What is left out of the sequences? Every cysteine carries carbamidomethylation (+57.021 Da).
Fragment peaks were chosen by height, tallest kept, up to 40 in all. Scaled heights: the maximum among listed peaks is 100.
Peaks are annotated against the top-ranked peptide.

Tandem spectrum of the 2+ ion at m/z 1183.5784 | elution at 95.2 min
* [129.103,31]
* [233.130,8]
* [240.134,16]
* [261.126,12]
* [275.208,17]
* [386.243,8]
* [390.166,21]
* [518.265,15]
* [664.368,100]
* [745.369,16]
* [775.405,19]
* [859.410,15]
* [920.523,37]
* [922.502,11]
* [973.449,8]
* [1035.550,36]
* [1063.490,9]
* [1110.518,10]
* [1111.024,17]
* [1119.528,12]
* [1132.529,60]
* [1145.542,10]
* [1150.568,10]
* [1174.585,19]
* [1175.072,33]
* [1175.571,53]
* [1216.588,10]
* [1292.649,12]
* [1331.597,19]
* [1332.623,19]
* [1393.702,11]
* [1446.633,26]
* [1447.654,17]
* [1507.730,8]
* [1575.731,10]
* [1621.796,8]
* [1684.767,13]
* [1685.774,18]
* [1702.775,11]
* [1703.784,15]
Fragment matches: y2 = 275.208, y5 = 664.368, y7 = 920.523, y8 = 1035.550, y9 = 1150.568, y11 = 1292.649, y12 = 1393.702, y13 = 1507.730, y14 = 1621.796, y19++ = 1119.528, b6 = 745.369, b7 = 859.410, b8 = 973.449, b10 = 1145.542, b11 = 1216.588, b12 = 1331.597, b13 = 1446.633, b15 = 1702.775, b19++ = 1110.518, y1-H2O = 129.103, y3-H2O = 386.243, y6-NH3 = 775.405, y19-NH3++ = 1111.024, b15-H2O = 1684.767, b15-NH3 = 1685.774, parent-H2O++ = 1174.585, parent-NH3++ = 1175.072, PY-CO internal = 233.130, PY internal = 261.126, PYE internal = 390.166, parent-NH3++ isotope = 1175.571, b15 isotope = 1703.784
Candidate sequences: {"KLGEMWNNTAADDKQPYEKK": "confident"}
Modified residues: none | Chemical formula: C103H160N28O34S | Calculated mass: 2365.1372 Da | Precursor mass error: +2.1 ppm | Intensity explained: 80% | Bond coverage: 12 of 19 | Protein: High mobility group protein B1 (HMGB1, P09429) | Position in protein: 128-147 | Measured neutral mass: 2365.142 Da | Stretches of unproven order: L2-W6, K14-Q15, P16-E18

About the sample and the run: The specimen is from Homo sapiens. The sample: material: cell line; strain: PEO1. Peptides were generated by digestion with trypsin. Dissociation method: HCD.